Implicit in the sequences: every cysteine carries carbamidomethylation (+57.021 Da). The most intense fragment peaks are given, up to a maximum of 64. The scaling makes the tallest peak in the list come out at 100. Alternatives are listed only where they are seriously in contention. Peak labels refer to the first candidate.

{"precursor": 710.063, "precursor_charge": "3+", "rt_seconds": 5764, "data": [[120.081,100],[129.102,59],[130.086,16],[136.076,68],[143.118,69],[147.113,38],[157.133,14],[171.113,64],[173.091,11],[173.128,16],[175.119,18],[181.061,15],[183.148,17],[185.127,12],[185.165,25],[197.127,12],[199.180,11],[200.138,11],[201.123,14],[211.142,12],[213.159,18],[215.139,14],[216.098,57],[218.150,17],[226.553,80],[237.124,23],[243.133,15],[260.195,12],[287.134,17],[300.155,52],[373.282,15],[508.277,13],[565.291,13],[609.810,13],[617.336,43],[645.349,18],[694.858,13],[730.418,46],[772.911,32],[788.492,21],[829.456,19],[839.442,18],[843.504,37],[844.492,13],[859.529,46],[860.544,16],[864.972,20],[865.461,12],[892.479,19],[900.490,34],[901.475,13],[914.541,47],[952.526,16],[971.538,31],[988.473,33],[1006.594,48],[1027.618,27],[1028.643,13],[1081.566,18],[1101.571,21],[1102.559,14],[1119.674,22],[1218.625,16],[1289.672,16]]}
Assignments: 175.119 (y1 +R) | 730.418 (y6) | 843.504 (y7 +L) | 914.541 (y8 +A) | 1027.618 (y9 +L) | 617.336 (b5) | 988.473 (b9) | 1101.571 (b10 +I)
Proposed peptide: M[Oxidation]KELVENAGILALLNSIQR
Match probability: 90%
Alternative assignments: n/a
Elemental formula: C92H162N26O29S
Share of listed intensity explained: 16%
Bond coverage: 7 of 18
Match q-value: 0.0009
From protein: Transcriptional regulator (Ferpe_0391, H9UAI8)
Protein positions: 1-19
Protein's organism: Fervidobacterium pennivorans

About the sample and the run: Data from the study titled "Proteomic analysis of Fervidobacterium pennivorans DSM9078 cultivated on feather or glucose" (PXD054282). The sample originates from Fervidobacterium pennivorans DSM 9078. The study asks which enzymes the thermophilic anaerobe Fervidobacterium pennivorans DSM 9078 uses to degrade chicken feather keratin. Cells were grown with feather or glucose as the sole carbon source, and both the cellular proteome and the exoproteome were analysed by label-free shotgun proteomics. The sample: strain: DSM 9078; genome: CP003260. The protease here was trypsin. Acquisition was done on Orbitrap Exploris 480.